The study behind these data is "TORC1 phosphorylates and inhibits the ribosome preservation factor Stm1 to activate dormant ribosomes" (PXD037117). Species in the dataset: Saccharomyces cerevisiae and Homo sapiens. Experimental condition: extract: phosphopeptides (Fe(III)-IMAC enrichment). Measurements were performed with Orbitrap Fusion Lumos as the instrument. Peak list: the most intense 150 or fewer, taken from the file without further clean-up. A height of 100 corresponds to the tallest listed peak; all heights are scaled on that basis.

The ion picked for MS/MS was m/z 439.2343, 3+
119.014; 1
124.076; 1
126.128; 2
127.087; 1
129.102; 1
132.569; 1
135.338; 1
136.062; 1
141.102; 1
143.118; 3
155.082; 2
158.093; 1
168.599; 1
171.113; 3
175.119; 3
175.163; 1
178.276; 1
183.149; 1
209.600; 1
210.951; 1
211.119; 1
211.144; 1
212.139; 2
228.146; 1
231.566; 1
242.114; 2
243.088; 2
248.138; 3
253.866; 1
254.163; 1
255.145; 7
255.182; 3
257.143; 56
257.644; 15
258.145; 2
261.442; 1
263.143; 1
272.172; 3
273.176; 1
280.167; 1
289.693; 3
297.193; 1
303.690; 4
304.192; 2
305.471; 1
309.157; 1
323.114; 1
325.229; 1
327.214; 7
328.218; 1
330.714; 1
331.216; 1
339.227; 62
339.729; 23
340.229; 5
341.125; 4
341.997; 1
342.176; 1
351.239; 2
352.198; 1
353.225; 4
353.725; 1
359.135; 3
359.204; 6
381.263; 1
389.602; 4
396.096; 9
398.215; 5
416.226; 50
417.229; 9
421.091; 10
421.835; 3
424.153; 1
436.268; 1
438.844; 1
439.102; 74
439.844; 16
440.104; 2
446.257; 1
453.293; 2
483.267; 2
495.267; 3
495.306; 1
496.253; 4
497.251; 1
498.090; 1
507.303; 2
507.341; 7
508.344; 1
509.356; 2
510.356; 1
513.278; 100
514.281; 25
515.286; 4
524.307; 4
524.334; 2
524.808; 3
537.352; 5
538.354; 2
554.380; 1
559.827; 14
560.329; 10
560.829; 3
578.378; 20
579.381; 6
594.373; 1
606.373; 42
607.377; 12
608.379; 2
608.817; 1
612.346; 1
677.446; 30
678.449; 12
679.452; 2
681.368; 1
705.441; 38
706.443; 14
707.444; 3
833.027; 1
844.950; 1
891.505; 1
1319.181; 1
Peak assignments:
175.12 y1 +R
272.17 y2 +P
359.20 y3 +S
416.23 y4 +G
513.28 y5 +P
257.14 y5++
612.35 y6 +V
608.82 y11++
171.11 b2 +VA
327.21 b3 +R
537.35 b5 +PL
158.09 y1-NH3
254.16 y2-H2O
255.15 y2-NH3
342.18 y3-NH3
398.22 y4-H2O
495.27 y5-H2O
496.25 y5-NH3
248.14 y5-H2O++
681.37 y7-H3PO4
891.51 y9-H3PO4
446.26 y9-H3PO4++
524.31 y10-H3PO4++
559.83 y11-H3PO4++
606.37 b6-H3PO4
303.69 b6-H3PO4++
705.44 b7-H3PO4
353.23 b7-H3PO4++
143.12 a2
509.36 a5
127.09 int(PG-CO)
155.08 int(PG)
183.15 int(PL-CO)
211.14 int(PL)
228.15 int(AR)
242.11 int(PGS)
257.64 y5++ iso1
258.15 y5++ iso2
273.18 y2 iso1
304.19 b6-H3PO4++ iso1
328.22 b3 iso1
353.73 b7-H3PO4++ iso1
417.23 y4 iso1
497.25 y5-NH3 iso1
510.36 a5 iso1
514.28 y5 iso1
515.29 y5 iso2
524.81 y10-H3PO4++ iso1
538.35 b5 iso1
560.33 y11-H3PO4++ iso1
560.83 y11-H3PO4++ iso2
607.38 b6-H3PO4 iso1
608.38 b6-H3PO4 iso2
706.44 b7-H3PO4 iso1
707.44 b7-H3PO4 iso2
Rank 1: VARPLS[+79.9663]VPGSPR (99%)
PTMs: phosphorylation on S6
Molecular formula: C54H95N18O18P
Monoisotopic mass: 1314.6809 Da
Precursor mass error: +0.1 ppm
Explained intensity: 59%
Cleavages seen: 10 of 11
Observed mass: 1314.681 Da
Order taken from the database: P4-L5